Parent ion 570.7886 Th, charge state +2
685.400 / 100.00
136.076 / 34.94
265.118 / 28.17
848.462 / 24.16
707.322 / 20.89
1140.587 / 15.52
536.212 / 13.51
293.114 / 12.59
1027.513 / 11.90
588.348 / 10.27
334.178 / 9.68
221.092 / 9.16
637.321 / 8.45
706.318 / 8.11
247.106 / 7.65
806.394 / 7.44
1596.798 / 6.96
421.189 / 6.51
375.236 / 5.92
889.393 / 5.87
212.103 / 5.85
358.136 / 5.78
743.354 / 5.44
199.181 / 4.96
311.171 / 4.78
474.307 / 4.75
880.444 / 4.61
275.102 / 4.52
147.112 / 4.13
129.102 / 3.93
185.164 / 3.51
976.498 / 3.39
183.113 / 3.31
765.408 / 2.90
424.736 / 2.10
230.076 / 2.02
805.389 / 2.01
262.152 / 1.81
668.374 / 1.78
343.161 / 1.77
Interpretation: EYYPNVLSR
Probability: 99%
Modifications: none; Chemical formula: C52H77N13O16; Monoisotopic mass: 1139.5611 Da; Share of listed intensity explained: 57%; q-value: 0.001; Taxon: Trichoplusia ni; Stretches of unproven order: E1-Y2, S8-R9
Peak annotations:
685.400 / 100.00 y_6
136.076 / 34.94 Imm-Y
265.118 / 28.17 a_2
848.462 / 24.16 y_7
707.322 / 20.89 ?
1140.587 / 15.52 ?
536.212 / 13.51 ?
293.114 / 12.59 b_2
1027.513 / 11.90 ?
588.348 / 10.27 y_5
334.178 / 9.68 ?
221.092 / 9.16 ?
637.321 / 8.45 ?
706.318 / 8.11 ?
247.106 / 7.65 ?
806.394 / 7.44 ?
1596.798 / 6.96 ?
421.189 / 6.51 ?
375.236 / 5.92 y_3
889.393 / 5.87 ?
212.103 / 5.85 PN internal
358.136 / 5.78 ?
743.354 / 5.44 ?
199.181 / 4.96 ?
311.171 / 4.78 PNV internal
474.307 / 4.75 y_4
880.444 / 4.61 ?
275.102 / 4.52 b_2-H2O
147.112 / 4.13 ?
129.102 / 3.93 ?
185.164 / 3.51 ?
976.498 / 3.39 ?
183.113 / 3.31 ?
765.408 / 2.90 ?
424.736 / 2.10 y_7++
230.076 / 2.02 ?
805.389 / 2.01 ?
262.152 / 1.81 y_2
668.374 / 1.78 y_6-NH3
343.161 / 1.77 ?

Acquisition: The study covers Spodoptera frugiperda and Trichoplusia ni. The sample: strain: High Five; material: cells; extract: tryptic peptides, high pH reversed-phase prefractionated; method: MaxQuant Andromeda peak list, HCD FTMS. The protease used was trypsin. The software merged each recognised isotope cluster into one peak at charge 1.